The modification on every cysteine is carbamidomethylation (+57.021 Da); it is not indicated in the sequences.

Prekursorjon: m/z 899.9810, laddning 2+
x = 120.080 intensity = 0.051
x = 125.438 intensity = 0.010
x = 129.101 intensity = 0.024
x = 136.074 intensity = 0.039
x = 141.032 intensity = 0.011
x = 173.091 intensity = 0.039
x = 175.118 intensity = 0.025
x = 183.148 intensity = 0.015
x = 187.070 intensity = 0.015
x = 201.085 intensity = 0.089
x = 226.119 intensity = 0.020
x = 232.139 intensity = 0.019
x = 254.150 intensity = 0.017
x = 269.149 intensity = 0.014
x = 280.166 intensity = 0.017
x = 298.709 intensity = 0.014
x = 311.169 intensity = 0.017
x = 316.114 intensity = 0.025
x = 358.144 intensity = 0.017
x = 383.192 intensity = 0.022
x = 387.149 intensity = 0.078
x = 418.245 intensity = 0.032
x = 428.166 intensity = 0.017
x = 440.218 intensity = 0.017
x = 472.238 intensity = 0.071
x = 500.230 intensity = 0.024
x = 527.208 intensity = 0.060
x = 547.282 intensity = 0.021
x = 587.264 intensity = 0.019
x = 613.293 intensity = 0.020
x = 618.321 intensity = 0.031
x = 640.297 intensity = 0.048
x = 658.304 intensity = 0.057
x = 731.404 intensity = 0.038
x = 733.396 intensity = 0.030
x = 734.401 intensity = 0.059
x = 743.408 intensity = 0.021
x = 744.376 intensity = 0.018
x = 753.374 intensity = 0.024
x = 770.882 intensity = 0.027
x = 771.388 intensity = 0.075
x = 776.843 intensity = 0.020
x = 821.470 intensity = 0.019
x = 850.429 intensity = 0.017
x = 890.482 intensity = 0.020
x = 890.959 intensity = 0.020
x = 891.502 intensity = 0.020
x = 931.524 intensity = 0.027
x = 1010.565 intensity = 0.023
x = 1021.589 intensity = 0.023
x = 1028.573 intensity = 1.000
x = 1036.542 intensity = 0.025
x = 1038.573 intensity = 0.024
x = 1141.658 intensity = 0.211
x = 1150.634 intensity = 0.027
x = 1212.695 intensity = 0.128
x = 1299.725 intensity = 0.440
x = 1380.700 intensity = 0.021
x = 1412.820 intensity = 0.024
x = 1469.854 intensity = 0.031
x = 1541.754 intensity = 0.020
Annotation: y(1) +R = 175.12, y(2) +G = 232.14, y(4) +SV = 418.25, y(5) +E = 547.28, y(6) +A = 618.32, y(7) +L = 731.40, y(9) +SI = 931.52, y(10) +P = 1028.57, y(11) +L = 1141.66, y(12) +A = 1212.70, y(13) +S = 1299.73, y(14) +I = 1412.82, y(15) +G = 1469.85, b(2) +AE = 201.09, b(4) +EG = 387.15, b(5) +I = 500.23, b(6) +S = 587.26, b(7) +A = 658.30, b(8) +L = 771.39, y(10)-H2O = 1010.57, b(7)-H2O = 640.30, b(8)-H2O = 753.37, b(9)-H2O = 850.43, a(2) = 173.09, a(5) = 472.24, precursor-H2O++ = 890.96, int(EG) = 187.07, int(EEG) = 316.11
First choice: AEEGISALPSILAESVGR (very strong, 99%)
Modifications: none | Chemical formula: C77H131N21O28 | Explained intensity: 77% | Precursor neutral mass: 1797.947 Da

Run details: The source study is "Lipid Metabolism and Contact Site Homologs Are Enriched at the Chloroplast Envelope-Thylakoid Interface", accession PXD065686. Species of origin: Lathyrus oleraceus. The proteins were cleaved with trypsin. Acquisition instrument: Orbitrap Eclipse.